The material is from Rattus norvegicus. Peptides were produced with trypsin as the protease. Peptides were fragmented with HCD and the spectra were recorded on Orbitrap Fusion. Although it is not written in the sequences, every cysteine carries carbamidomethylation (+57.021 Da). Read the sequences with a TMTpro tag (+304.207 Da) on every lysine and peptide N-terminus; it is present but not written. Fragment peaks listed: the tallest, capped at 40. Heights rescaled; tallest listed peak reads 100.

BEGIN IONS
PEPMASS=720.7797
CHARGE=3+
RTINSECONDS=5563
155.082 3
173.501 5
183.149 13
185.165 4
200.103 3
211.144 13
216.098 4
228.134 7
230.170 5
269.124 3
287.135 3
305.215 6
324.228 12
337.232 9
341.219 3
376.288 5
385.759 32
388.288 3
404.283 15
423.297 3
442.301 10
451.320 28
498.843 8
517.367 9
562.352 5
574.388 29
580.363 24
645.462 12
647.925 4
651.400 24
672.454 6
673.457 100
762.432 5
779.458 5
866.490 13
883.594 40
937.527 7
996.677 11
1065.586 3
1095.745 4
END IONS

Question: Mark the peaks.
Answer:
451.320	y1
580.363	y2
651.400	y3
779.458	y4
866.490	y5
937.527	y6
1065.586	y7
404.283	b1
517.367	b2
574.388	b3
673.457	b4
883.594	b6
996.677	b7
1095.745	b8
562.352	y2-H2O
762.432	y4-NH3
376.288	a1
645.462	a4
183.149	PI-CO internal
200.103	QA internal
211.144	PI internal
216.098	SQ internal
228.134	VQ internal
269.124	QAS-H2O internal
287.135	QAS internal
324.228	PII internal
341.219	IVQ internal
423.297	VPII internal
305.215	cleaved tag

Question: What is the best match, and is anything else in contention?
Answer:
1. VLGVPIIVQASQAEK	very strong, 99%

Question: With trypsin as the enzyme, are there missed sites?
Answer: Missed sites: 0.

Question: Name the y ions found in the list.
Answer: y1, y2, y3, y4, y5, y6 and y7.

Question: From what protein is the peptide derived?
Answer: RNA-binding protein 39 (Rbm39, Q5BJP4), residues 218 to 232.